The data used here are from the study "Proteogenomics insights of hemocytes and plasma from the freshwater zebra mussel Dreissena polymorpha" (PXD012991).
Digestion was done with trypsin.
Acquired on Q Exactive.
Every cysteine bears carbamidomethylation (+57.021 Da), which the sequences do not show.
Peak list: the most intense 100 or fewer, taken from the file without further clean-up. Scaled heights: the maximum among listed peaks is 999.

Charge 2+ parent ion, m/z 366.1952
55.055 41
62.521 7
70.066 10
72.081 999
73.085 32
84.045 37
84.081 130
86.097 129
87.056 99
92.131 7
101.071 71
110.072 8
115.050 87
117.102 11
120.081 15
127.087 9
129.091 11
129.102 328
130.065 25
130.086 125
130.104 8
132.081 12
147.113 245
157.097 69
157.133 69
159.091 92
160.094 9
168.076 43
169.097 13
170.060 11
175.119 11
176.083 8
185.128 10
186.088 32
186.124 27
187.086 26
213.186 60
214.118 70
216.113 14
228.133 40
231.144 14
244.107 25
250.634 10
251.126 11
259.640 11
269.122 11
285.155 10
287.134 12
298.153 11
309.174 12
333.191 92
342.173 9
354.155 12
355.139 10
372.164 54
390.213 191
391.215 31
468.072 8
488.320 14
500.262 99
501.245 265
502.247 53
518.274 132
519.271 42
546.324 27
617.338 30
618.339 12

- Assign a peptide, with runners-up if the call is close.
  GGVQGWK
Certainty: 99%

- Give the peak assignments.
  147.113 [y1+], 333.191 [y2+], 390.213 [y3+], 518.274 [y4+], 259.640 [y4++], 617.338 [y5+], 309.174 [y5++], 115.050 [b2+], 214.118 [b3+], 342.173 [b4+], 129.102 [y1-H2O+], 130.086 [y1-NH3+], 500.262 [y4-H2O+], 501.245 [y4-NH3+], 251.126 [y4-NH3++], 87.056 [a2+], 186.124 [a3+], 157.097 [int GV], 186.088 [int QG], 216.113 [int GW-CO], 228.133 [int VQ], 244.107 [int GW], 285.155 [int GVQ], 372.164 [int QGW], 72.081 [V immonium], 84.045 [Q-NH3 immonium], 84.081 [K-NH3 immonium], 101.071 [Q immonium], 159.091 [W immonium], 73.085 [V immonium M+1], 130.104 [y1-H2O+ M+1], 160.094 [W immonium M+1], 391.215 [y3+ M+1], 502.247 [y4-NH3+ M+1], 618.339 [y5+ M+1]

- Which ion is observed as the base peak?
  m/z 72.081 represents V immonium, namely the immonium ion of valine.